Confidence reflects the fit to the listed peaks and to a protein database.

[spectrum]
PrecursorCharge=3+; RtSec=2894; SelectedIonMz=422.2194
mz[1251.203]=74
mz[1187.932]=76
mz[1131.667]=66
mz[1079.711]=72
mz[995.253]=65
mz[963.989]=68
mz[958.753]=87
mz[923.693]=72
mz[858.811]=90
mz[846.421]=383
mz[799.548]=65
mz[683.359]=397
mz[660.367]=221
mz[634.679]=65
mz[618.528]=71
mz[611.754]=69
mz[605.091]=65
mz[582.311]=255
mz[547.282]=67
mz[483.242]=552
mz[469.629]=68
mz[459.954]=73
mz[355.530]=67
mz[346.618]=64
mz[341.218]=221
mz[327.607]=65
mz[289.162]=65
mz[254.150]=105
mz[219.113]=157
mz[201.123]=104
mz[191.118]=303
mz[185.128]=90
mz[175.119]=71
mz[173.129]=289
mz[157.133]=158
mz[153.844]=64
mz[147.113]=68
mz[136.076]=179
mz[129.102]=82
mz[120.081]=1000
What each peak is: 175.119 (y_1 +R), 289.162 (y_2 +N), 483.242 (y_4 +GH), 582.311 (y_5 +V), 683.359 (y_6 +T), 846.421 (y_7 +Y), 219.113 (b_2 +FA), 191.118 (a_2), 173.129 (TV-CO internal), 201.123 (TV internal), 120.081 (F immonium), 136.076 (Y immonium)
Candidate: FATVYTVGHNR
Assignment confidence: 0.99
Mods: none | Formula: C57H85N17O16 | Precursor mass error: +0.3 ppm | Bond coverage: 7 of 10 | Organism: Chlamydomonas reinhardtii

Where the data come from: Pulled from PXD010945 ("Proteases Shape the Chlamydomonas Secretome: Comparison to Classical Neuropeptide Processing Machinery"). The sample under study is from Chlamydomonas reinhardtii. Soluble mating secretome separated by SDS-PAGE, gel slices in-gel digested with trypsin; nanoUPLC C18 reversed-phase, 3-35% acetonitrile gradient, Orbitrap Fusion DDA; Mascot search. Sample details: material: soluble secretome of mating gametes; extract: SDS-PAGE gel slice, tryptic digest. Proteolytic enzyme: trypsin. The data come from Orbitrap Fusion.